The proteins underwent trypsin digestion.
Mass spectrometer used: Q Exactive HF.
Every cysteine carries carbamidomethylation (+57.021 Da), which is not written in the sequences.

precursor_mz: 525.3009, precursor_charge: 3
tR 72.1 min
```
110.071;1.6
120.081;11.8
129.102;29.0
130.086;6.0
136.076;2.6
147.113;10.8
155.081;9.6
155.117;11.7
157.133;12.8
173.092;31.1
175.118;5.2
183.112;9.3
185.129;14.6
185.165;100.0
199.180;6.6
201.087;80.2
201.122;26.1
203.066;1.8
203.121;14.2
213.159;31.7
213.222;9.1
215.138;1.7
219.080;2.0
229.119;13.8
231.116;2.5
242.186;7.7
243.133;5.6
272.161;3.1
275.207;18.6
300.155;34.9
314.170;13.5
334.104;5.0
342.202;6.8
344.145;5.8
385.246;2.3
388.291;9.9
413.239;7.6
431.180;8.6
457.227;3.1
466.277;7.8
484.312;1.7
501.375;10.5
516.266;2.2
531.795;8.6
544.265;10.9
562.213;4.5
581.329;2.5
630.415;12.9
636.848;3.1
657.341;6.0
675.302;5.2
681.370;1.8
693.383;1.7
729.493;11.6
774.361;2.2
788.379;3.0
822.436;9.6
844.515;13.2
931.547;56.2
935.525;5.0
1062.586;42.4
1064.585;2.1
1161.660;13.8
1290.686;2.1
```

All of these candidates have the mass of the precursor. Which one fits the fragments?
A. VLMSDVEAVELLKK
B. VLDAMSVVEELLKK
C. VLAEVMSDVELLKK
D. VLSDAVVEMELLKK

The answer is C, VLAEVMSDVELLKK.

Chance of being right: 99%
Explained peaks: 147.113: y1; 275.207: y2; 388.291: y3; 501.375: y4; 630.415: y5; 729.493: y6; 844.515: y7; 931.547: y8; 466.277: y8++; 1062.586: y9; 531.795: y9++; 1161.660: y10; 581.329: y10++; 1290.686: y11; 681.370: y12++; 213.159: b2; 413.239: b4; 129.102: y1-H2O; 130.086: y1-NH3; 636.848: y11-H2O++; 185.165: a2; 385.246: a4; 157.133: internal-LA-CO; 173.092: internal-AE-CO; 185.129: internal-LA; 201.087: internal-AE; 201.122: internal-EV-CO; 203.066: internal-SD; 203.121: internal-VM-CO; 215.138: internal-EL-CO; 219.080: internal-MS; 229.119: internal-EV; 231.116: internal-VM; 242.186: internal-LK; 243.133: internal-EL; 300.155: internal-AEV; 314.170: internal-LAE; 334.104: internal-MSD; 342.202: internal-VEL; 344.145: internal-DVE; 431.180: internal-SDVE; 457.227: internal-DVEL; 484.312: internal-ELLK